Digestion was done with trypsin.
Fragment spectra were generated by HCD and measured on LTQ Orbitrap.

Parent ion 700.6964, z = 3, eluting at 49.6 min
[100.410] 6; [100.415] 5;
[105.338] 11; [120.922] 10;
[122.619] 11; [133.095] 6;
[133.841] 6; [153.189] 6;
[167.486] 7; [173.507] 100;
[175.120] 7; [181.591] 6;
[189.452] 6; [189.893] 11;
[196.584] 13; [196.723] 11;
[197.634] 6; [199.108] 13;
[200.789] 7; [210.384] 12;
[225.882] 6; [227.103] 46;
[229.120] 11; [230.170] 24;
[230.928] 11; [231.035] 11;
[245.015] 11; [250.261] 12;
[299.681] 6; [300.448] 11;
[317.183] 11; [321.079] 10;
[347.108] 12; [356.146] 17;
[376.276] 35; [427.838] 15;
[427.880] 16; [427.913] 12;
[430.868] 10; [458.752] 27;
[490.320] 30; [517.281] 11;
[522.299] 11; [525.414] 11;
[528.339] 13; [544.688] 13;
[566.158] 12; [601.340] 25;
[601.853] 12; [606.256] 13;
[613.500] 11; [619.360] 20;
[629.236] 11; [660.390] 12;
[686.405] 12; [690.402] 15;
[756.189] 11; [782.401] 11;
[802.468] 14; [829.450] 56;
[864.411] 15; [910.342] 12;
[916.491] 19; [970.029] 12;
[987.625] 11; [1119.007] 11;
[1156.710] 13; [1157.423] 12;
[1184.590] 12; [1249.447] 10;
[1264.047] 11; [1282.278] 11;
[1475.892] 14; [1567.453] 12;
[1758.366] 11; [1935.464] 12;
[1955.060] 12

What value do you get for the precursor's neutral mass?
(m/z − 1.00728) × 3 = 2099.067 Da.

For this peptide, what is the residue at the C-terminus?
Residue: lysine (K).

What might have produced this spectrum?
[+229.1629]-Q[+0.9840]LEVEPEEPEAENK[+229.1629] (confidence 98%)

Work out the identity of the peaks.
intact tag at 230.170; int. EPE at 356.146; y1+ at 376.276; y6++ at 458.752; y2+ at 490.320; b3+ at 601.340; y3+ at 619.360; y4+ at 690.402; b5+ at 829.450; y6+ at 916.491; b8+ at 1184.590

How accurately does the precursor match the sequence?
Error -0.1 ppm vs. calculated m/z 700.6965.

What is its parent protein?
Lon protease homolog, mitochondrial (LONP1, P36776), residues 219 to 232.